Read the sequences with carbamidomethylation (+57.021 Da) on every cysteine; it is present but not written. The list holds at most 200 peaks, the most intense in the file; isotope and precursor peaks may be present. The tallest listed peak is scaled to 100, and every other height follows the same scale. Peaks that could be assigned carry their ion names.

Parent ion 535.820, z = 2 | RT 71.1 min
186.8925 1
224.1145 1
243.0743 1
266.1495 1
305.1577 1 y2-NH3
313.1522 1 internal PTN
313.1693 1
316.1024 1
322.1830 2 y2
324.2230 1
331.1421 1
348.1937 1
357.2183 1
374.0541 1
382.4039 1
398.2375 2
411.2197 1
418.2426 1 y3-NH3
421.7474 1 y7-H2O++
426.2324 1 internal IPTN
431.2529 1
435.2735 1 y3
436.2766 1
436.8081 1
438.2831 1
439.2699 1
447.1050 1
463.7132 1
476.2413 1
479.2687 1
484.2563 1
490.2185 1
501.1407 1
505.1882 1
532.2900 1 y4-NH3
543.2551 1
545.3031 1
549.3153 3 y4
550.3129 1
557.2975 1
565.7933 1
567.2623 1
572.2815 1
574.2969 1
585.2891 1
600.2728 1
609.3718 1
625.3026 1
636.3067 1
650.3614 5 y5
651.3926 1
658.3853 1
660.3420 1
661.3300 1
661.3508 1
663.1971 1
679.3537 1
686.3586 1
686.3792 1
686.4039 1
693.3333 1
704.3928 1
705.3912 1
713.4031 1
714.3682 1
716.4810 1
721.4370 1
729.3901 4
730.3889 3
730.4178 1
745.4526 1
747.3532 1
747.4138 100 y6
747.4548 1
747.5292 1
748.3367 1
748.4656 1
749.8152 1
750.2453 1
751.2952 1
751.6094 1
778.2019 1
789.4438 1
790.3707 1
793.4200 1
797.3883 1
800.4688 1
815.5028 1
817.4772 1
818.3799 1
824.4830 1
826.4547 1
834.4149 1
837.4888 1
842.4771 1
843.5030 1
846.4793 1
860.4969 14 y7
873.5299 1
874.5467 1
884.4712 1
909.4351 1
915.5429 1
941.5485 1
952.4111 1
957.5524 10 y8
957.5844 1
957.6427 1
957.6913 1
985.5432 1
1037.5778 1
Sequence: IPIPTNIFR
Reliability: 0.99
Runners-up: none in contention
PTMs: none
Molecular formula: C51H83N13O12
Explained intensity: 69%
Bond coverage: 7 of 8
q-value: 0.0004
Order not fixed by the main ion series: F8-R9

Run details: Protease: trypsin. The instrument in this experiment was timsTOF Pro.